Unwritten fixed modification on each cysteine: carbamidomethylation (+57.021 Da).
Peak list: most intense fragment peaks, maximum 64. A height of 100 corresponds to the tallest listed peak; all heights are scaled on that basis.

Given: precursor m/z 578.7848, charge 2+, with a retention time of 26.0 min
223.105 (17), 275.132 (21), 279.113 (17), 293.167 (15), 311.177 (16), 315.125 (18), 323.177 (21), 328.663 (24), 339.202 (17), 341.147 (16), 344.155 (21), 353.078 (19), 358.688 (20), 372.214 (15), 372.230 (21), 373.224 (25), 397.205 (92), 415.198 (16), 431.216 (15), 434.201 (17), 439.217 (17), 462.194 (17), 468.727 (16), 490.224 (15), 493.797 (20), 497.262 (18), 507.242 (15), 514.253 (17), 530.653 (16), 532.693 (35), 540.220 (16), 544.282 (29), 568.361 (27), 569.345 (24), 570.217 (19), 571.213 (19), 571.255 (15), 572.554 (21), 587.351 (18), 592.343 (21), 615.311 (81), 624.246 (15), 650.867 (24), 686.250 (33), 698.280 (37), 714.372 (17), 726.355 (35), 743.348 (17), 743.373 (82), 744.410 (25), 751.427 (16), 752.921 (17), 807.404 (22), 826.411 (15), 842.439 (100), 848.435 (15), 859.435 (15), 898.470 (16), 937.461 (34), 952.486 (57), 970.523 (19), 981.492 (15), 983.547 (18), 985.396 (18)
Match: GEQVQAFSYK [confident]
PTMs: none
Monoisotopic mass: 1155.5560 Da
Share of listed intensity explained: 33%
Cleavages seen: 5 of 9
Protein: Conserved hypothetical membrane protein (CCNA_02451, A0A0H3CAP1)
Taxon: Caulobacter vibrioides
Neutral mass: 1155.555 Da
Stretches of unproven order: G1-Q3, S8-K10
Peak assignments: {"b3": 315.125, "y3": 397.205, "QAFS internal": 434.201, "y4": 544.282, "y5": 615.311, "y6-NH3": 726.355, "b7-NH3": 743.348, "y6": 743.373, "y7": 842.439, "y8-H2O": 952.486}

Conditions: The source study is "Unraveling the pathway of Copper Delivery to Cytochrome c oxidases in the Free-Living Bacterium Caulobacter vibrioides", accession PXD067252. The origin of the sample is Caulobacter vibrioides NA1000. Proteins were subjected to digestion with trypsin. Tandem mass spectra were obtained on timsTOF Pro.